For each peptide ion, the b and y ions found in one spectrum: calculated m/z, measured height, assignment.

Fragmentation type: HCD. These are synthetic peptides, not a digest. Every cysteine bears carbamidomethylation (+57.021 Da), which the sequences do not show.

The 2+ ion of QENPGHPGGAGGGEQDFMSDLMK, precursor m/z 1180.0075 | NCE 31
147.113: 27 [y(1)]; 258.108: 18 [b(2)]; 278.153: 23 [y(2)]; 372.151: 11 [b(3)]; 391.237: 38 [y(3)]; 469.204: 1 [b(4)]
506.264: 7 [y(4)]; 526.226: 21 [b(5)]; 593.296: 29 [y(5)]; 663.284: 87 [b(6)]; 687.295: 7 [b(15)++]; 724.337: 8 [y(6)]
743.321: 2 [y(14)++]; 817.359: 1 [b(8)]; 818.343: 2 [b(17)++]; 848.869: 15 [y(17)++]; 871.405: 38 [y(7)]; 874.380: 4 [b(9)]
927.379: 4 [b(19)++]; 945.417: 9 [b(10)]; 984.892: 23 [b(20)++]; 986.432: 11 [y(8)]; 994.435: 100 [y(20)++]; 1051.457: 32 [y(21)++]
1059.460: 2 [b(12)]; 1106.955: 1 [b(22)++]; 1114.491: 21 [y(9)]; 1116.482: 3 [b(13)]; 1243.533: 13 [y(10)]; 1245.524: 5 [b(14)]
1357.576: 3 [y(12)]; 1414.598: 21 [y(13)]; 1485.635: 6 [y(14)]; 1488.610: 1 [b(16)]; 1542.656: 8 [y(15)]; 1599.678: 17 [y(16)]
1635.678: 1 [b(17)]; 1696.731: 96 [y(17)]; 1968.778: 2 [b(20)]; 1987.864: 2 [y(20)]

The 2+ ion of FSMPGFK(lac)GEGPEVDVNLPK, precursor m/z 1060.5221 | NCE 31
147.113: 11 [y(1)]; 235.108: 8 [b(2)]; 244.166: 63 [y(2)]; 357.250: 2 [y(3)]; 366.148: 2 [b(3)]; 471.293: 10 [y(4)]
520.222: 2 [b(5)]; 570.361: 5 [y(5)]; 685.388: 9 [y(6)]; 727.380: 5 [y(13)++]; 784.456: 4 [y(7)]; 867.407: 4 [b(7)]
877.952: 100 [y(16)++]; 882.401: 2 [b(16)++]; 943.472: 9 [y(17)++]; 1010.552: 5 [y(9)]; 1067.573: 30 [y(10)]; 1196.616: 10 [y(11)]
1253.637: 23 [y(12)]; 1435.656: 2 [b(13)]; 1453.753: 18 [y(13)]; 1600.822: 1 [y(14)]; 1657.843: 4 [y(15)]; 1754.896: 2 [y(16)]

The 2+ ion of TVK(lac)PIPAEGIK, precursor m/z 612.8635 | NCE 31
147.113: 46 [y(1)]; 201.123: 25 [b(2)]; 260.197: 9 [y(2)]; 317.218: 7 [y(3)]; 401.239: 27 [b(3)]; 412.747: 1 [y(8)++]
446.261: 7 [y(4)]; 512.805: 37 [y(9)++]; 562.340: 1 [y(10)++]; 614.351: 56 [y(6)]; 727.435: 1 [y(7)]; 824.488: 100 [y(8)]
1024.604: 11 [y(9)]

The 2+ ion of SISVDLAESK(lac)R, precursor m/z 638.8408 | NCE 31
175.119: 100 [y(1)]; 201.123: 67 [b(2)]; 288.155: 23 [b(3)]; 331.677: 3 [y(5)++]; 375.235: 5 [y(2)]; 462.267: 26 [y(3)]
502.251: 21 [b(5)]; 538.783: 1 [y(9)++]; 591.310: 29 [y(4)]; 615.335: 4 [b(6)]; 662.347: 60 [y(5)]; 686.372: 7 [b(7)]
775.431: 12 [y(6)]; 815.415: 7 [b(8)]; 890.458: 31 [y(7)]; 989.526: 11 [y(8)]; 1076.558: 64 [y(9)]

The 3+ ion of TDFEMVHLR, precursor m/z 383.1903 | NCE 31
175.119: 37 [y(1)]; 213.135: 25 [y(3)++]; 217.082: 46 [b(2)]; 262.669: 10 [y(4)++]; 288.203: 33 [y(2)]; 328.189: 27 [y(5)++]
364.150: 3 [b(3)]; 392.710: 18 [y(6)++]; 425.262: 83 [y(3)]; 466.245: 36 [y(7)++]; 487.226: 1 [b(8)++]; 493.193: 7 [b(4)]
523.758: 15 [y(8)++]; 524.330: 72 [y(4)]; 624.233: 1 [b(5)]; 655.371: 100 [y(5)]; 723.302: 1 [b(6)]; 784.413: 60 [y(6)]
931.482: 1 [y(7)]

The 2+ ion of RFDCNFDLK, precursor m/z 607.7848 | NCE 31
147.113: 100 [y(1)]; 260.197: 98 [y(2)]; 304.177: 1 [b(2)]; 347.142: 1 [b(5)++]; 375.224: 5 [y(3)]; 419.204: 17 [b(3)]
420.677: 5 [b(6)++]; 478.190: 1 [b(7)++]; 522.292: 2 [y(4)]; 693.277: 11 [b(5)]; 796.366: 4 [y(6)]; 840.346: 7 [b(6)]
911.393: 3 [y(7)]; 955.373: 65 [b(7)]; 1058.461: 1 [y(8)]; 1068.457: 13 [b(8)]

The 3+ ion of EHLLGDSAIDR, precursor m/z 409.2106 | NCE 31
134.058: 1 [b(2)++]; 175.119: 60 [y(1)]; 267.109: 21 [b(2)]; 281.153: 3 [y(5)++]; 290.146: 48 [y(2)]; 333.166: 3 [b(6)++]
367.177: 21 [y(7)++]; 380.193: 28 [b(3)]; 403.230: 100 [y(3)]; 474.267: 34 [y(4)]; 480.261: 2 [y(9)++]; 493.277: 9 [b(4)]
550.298: 3 [b(5)]; 561.299: 9 [y(5)]; 665.325: 4 [b(6)]; 676.326: 2 [y(6)]; 733.348: 2 [y(7)]; 752.357: 11 [b(7)]
823.394: 2 [b(8)]

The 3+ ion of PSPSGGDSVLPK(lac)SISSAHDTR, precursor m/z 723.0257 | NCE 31
175.119: 71 [y(1)]; 185.092: 45 [b(2)]; 264.630: 2 [y(4)++]; 276.167: 64 [y(2)]; 282.145: 4 [b(3)]; 300.148: 8 [y(5)++]
369.177: 9 [b(4)]; 387.180: 8 [y(7)++]; 391.194: 23 [y(3)]; 426.198: 6 [b(5)]; 443.723: 12 [y(8)++]; 487.239: 28 [y(9)++]
528.253: 13 [y(4)]; 587.297: 53 [y(10)++]; 598.247: 27 [b(7)]; 599.290: 16 [y(5)]; 635.823: 100 [y(11)++]; 641.320: 5 [b(13)++]
686.322: 26 [y(6)]; 692.365: 14 [y(12)++]; 741.378: 2 [b(15)++]; 741.899: 3 [y(13)++]; 773.354: 43 [y(7)]; 784.347: 9 [b(9)]
784.894: 4 [b(16)++]; 785.415: 11 [y(14)++]; 820.412: 3 [b(17)++]; 871.439: 4 [y(16)++]; 886.438: 22 [y(8)]; 897.431: 22 [b(10)]
943.466: 5 [y(18)++]; 946.455: 4 [b(19)++]; 973.470: 47 [y(9)]; 991.993: 6 [y(19)++]; 1173.586: 97 [y(10)]; 1194.600: 7 [b(12)]
1270.639: 47 [y(11)]; 1383.723: 18 [y(12)]

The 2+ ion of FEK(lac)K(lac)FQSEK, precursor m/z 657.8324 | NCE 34
147.113: 35 [y(1)]; 276.155: 9 [y(2)]; 277.118: 23 [b(2)]; 363.187: 52 [y(3)]; 477.234: 35 [b(3)]; 491.246: 25 [y(4)]
519.777: 26 [y(7)++]; 638.314: 86 [y(5)]; 677.350: 8 [b(4)]; 838.430: 100 [y(6)]; 1038.547: 84 [y(7)]; 1167.589: 17 [y(8)]

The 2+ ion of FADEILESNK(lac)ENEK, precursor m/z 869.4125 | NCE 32
147.113: 27 [y(1)]; 219.113: 28 [b(2)]; 276.155: 7 [y(2)]; 334.140: 79 [b(3)]; 390.198: 24 [y(3)]; 463.182: 99 [b(4)]
519.241: 31 [y(4)]; 576.266: 39 [b(5)]; 638.325: 1 [y(10)++]; 689.350: 7 [b(6)]; 719.357: 26 [y(5)]; 796.360: 3 [b(13)++]
818.393: 6 [b(7)]; 833.400: 56 [y(6)]; 920.432: 100 [y(7)]; 1049.475: 86 [y(8)]; 1162.559: 90 [y(9)]; 1219.584: 3 [b(10)]
1275.643: 19 [y(10)]; 1404.685: 13 [y(11)]; 1519.712: 19 [y(12)]

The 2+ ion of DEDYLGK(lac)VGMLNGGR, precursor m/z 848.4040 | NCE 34
175.119: 100 [y(1)]; 245.077: 19 [b(2)]; 360.104: 57 [b(3)]; 403.205: 7 [y(4)]; 516.289: 7 [y(5)]; 647.329: 24 [y(6)]
704.351: 51 [y(7)]; 790.891: 29 [y(14)++]; 1003.535: 10 [y(9)]; 1060.557: 76 [y(10)]; 1173.641: 30 [y(11)]

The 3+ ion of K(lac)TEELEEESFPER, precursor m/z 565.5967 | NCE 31
175.119: 100 [y(1)]; 274.645: 10 [y(4)++]; 302.171: 29 [b(2)]; 304.162: 19 [y(2)]; 382.682: 3 [y(6)++]; 401.214: 84 [y(3)]
431.214: 4 [b(3)]; 548.283: 71 [y(4)]; 560.256: 71 [b(4)]; 568.267: 11 [y(9)++]; 574.254: 4 [b(9)++]; 635.315: 41 [y(5)]
673.340: 24 [b(5)]; 764.357: 41 [y(6)]; 802.383: 22 [b(6)]; 893.400: 25 [y(7)]; 931.425: 7 [b(7)]; 1022.443: 5 [y(8)]
1060.468: 2 [b(8)]; 1147.500: 1 [b(9)]

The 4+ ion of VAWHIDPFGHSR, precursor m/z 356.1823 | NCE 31
171.113: 10 [b(2)]; 175.119: 12 [y(1)]; 200.109: 13 [y(3)++]; 228.619: 8 [y(4)++]; 247.629: 1 [b(4)++]; 262.151: 20 [y(2)]
302.154: 2 [y(5)++]; 304.171: 3 [b(5)++]; 350.680: 100 [y(6)++]; 355.846: 41 [y(9)+++]; 361.685: 1 [b(6)++]; 399.210: 18 [y(3)]
408.193: 14 [y(7)++]; 417.872: 14 [y(10)+++]; 441.551: 14 [y(11)+++]; 456.231: 72 [y(4)]; 464.735: 6 [y(8)++]; 494.251: 1 [b(4)]
533.265: 36 [y(9)++]; 603.300: 24 [y(5)]; 624.301: 5 [b(11)++]; 626.305: 1 [y(10)++]; 700.353: 19 [y(6)]; 722.362: 1 [b(6)]
815.379: 16 [y(7)]; 928.464: 2 [y(8)]